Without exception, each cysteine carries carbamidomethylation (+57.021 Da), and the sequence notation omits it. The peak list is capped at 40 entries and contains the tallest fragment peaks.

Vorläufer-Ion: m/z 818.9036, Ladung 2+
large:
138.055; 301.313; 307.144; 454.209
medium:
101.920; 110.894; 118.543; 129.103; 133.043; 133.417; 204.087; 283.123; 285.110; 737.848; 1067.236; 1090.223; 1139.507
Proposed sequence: KLQQHQAGEYFCK [90%]
Molecular formula: C72H109N21O21S
Precursor mass error: +6.0 ppm
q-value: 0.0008
Source protein: Cartilage intermediate layer protein 1 (CILP, O75339)
Taxon: Homo sapiens
Observed mass: 1635.793 Da
Stretches of unproven order: K1-Q4, H5-Y10, C12-K13
Peak annotations:
  129.103 y1-H2O
  133.043 Imm-C(cam)
  307.144 y2
  454.209 y3
  1139.507 y9

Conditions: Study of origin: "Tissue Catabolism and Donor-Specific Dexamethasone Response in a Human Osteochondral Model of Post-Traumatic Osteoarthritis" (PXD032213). Species sampled: Homo sapiens. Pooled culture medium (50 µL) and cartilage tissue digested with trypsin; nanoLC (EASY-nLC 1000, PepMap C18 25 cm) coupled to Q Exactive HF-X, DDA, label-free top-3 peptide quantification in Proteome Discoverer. Sample details: material: articular cartilage; clinical group: normal (Collins grade 0-1); treatment: no treatment; time: 21 days culture; medium: low-glucose phenol red-free DMEM. The protease here was trypsin. The instrument was Q Exactive HF-X, and the fragmentation method was HCD.